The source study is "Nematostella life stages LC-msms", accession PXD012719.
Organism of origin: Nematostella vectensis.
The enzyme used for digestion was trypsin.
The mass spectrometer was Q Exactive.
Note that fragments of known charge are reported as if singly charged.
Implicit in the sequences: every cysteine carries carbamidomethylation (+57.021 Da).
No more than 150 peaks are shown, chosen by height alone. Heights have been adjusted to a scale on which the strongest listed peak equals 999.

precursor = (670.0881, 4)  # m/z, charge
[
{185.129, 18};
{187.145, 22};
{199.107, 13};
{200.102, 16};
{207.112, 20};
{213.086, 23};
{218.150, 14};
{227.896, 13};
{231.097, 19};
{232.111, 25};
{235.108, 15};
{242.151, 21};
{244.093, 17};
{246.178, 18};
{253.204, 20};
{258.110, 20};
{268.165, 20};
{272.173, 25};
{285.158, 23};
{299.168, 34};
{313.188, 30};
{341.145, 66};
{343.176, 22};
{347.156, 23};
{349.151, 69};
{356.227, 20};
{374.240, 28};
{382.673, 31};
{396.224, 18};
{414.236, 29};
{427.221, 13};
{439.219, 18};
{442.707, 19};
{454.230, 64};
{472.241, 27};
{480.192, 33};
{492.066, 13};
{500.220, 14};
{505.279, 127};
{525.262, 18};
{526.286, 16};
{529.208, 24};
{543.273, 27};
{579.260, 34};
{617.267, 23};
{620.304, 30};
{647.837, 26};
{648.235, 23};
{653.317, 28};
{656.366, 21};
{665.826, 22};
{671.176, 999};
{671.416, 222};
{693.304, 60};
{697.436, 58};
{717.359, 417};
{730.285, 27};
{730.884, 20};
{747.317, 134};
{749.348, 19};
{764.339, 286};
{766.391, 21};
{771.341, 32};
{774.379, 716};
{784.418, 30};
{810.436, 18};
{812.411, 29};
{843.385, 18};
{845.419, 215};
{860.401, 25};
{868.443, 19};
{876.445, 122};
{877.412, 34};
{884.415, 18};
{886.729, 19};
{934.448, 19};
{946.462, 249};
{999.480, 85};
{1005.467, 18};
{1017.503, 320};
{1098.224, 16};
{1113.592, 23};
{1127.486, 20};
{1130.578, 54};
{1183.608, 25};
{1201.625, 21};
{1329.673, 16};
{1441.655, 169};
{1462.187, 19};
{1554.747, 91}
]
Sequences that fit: {"FSNMVNAIGAETIQAIATAGPDMQVK": 0.99}
Formula: C115H189N31O38S2
Calculated monoisotopic mass: 2676.3251 Da
Error: -0.7 ppm
Measured neutral mass: 2676.323 Da
Annotation: 185.13 (int. AI); 200.10 (int. QA); 207.11 (a2); 213.09 (int. PD); 231.10 (int. ET); 235.11 (b2); 242.15 (int. IQ); 246.18 (y2); 258.11 (int. GAE); 285.16 (int. VNA); 299.17 (int. NAI); 313.19 (int. IQA); 341.15 (int. AGPD); 349.15 (b3); 356.23 (y3-H2O); 374.24 (y3); 414.24 (int. TIQA); 472.24 (int. ETIQ); 480.19 (b4); 505.28 (y4); 579.26 (b5); 620.30 (y5); 665.83 (p-NH3⁴⁺); 693.30 (b6); 717.36 (y6); 747.32 (b7-NH3); 764.34 (b7); 774.38 (y7); 845.42 (y8); 860.40 (b8-NH3); 877.41 (b8); 934.45 (b9); 946.46 (y9); 999.48 (y10-H2O); 1005.47 (b10); 1017.50 (y10); 1130.58 (y11); 1183.61 (y12-H2O); 1201.63 (y12); 1329.67 (y13)